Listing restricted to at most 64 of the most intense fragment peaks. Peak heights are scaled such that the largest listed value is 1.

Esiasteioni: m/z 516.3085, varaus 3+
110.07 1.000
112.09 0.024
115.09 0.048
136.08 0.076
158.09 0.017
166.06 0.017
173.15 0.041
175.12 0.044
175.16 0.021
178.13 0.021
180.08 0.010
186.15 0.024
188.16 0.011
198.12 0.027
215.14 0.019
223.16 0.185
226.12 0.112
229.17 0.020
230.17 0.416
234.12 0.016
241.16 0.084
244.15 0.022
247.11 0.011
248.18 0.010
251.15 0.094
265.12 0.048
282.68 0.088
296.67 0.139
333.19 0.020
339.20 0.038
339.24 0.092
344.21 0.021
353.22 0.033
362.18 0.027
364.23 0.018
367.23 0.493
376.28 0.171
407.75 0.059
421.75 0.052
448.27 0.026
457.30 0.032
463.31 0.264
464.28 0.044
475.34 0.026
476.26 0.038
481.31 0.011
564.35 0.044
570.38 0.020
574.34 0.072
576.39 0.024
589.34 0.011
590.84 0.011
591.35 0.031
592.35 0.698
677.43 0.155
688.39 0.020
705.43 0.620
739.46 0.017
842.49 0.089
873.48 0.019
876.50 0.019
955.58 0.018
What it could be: {"(+229.16)-HPQLHIESK(+229.16)": "99%"}
Chemical formula: C64[13C]8H117N17[15N]2O18
Theoretical neutral mass: 1545.9033 Da
Share of listed intensity explained: 83%
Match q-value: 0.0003
Neutral mass: 1545.904 Da
Residues whose order the peaks leave open: none
Matched peaks: 110.07 = H immonium | 198.12 = internal PQ-CO | 223.16 = y2-H2O++ | 226.12 = internal PQ | 230.17 = tag ion | 251.15 = internal LH | 296.67 = b3++ | 339.24 = a1+ | 344.21 = b4-H2O++ | 353.22 = b4++ | 364.23 = internal LHI | 367.23 = b1+ | 376.28 = y1+ | 421.75 = b5++ | 463.31 = y2+ | 464.28 = b2+ | 476.26 = internal PQLH | 564.35 = a3+ | 574.34 = b3-H2O+ | 589.34 = internal PQLHI | 590.84 = y8++ | 592.35 = b3+ | 677.43 = a4+ | 688.39 = b4-NH3+ | 705.43 = b4+ | 842.49 = b5+ | 955.58 = b6+

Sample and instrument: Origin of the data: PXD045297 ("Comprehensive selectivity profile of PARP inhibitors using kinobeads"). Source species: Homo sapiens. Recorded for this sample: material: lysate mix of HEK293, K-562, HepG2 cells and placenta; method: kinobeads pull-down, TMT labelled. enzyme=trypsin.